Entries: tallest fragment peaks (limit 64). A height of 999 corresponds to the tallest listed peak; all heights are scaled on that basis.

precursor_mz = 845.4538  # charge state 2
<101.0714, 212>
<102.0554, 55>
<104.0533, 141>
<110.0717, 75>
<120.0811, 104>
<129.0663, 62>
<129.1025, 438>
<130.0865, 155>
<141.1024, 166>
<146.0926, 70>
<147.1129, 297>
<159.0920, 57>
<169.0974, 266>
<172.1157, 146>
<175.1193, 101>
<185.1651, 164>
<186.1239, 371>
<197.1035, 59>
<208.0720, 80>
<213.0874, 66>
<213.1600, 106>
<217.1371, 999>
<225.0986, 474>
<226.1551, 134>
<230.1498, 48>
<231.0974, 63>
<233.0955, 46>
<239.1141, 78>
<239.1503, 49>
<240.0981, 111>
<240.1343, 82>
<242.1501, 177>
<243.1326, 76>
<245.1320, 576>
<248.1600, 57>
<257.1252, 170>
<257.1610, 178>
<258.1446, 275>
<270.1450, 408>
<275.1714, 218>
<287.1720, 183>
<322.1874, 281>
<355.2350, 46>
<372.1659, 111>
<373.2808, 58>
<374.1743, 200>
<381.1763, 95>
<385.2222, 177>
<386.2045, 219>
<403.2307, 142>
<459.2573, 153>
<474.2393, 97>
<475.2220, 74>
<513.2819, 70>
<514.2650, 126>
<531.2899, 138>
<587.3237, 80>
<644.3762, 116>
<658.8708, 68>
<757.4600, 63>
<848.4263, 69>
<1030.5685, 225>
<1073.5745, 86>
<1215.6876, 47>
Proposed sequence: MLETK[+57.0215]WSLLQQQK [0.90]
Chemical formula: C75H124N20O22S
Calculated monoisotopic mass: 1688.8920 Da
Error: +0.6 ppm
Bonds covered: 10 of 12
Neutral mass: 1688.893 Da
What each peak is:
101.0714  Q immonium
102.0554  E immonium
104.0533  M immonium
129.1025  y1-H2O+
130.0865  y1-NH3+
147.1129  y1+
159.0920  W immonium
213.0874  internal ET-H2O
217.1371  a2+
231.0974  internal ET
242.1501  internal LQ
243.1326  internal LE
245.1320  b2+
257.1252  internal QQ
257.1610  y2-H2O+
258.1446  y2-NH3+
275.1714  y2+
287.1720  internal TK[+57.0215]
355.2350  internal LLQ
374.1743  b3+
385.2222  y3-H2O+
386.2045  y3-NH3+
403.2307  y3+
475.2220  b4+
513.2819  y4-H2O+
514.2650  y4-NH3+
531.2899  y4+
644.3762  y5+
658.8708  y10++
757.4600  y6+
1030.5685  y8+
1215.6876  y9+

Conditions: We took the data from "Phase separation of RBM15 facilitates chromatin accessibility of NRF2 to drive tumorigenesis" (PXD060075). Organism: Homo sapiens. The study examines how the nascent RNA-binding protein RBM15 drives chromatin accessibility at NRF2 target genes in gastric and liver cancer cells. Proteins were immunoprecipitated from cancer cell lysates, separated by SDS-PAGE and identified by LC-MS/MS to find interaction partners such as WDR5. Conditions of this sample: extract: immunoprecipitate, in-gel digest. Digestion: trypsin. Instrument: Q Exactive, HCD.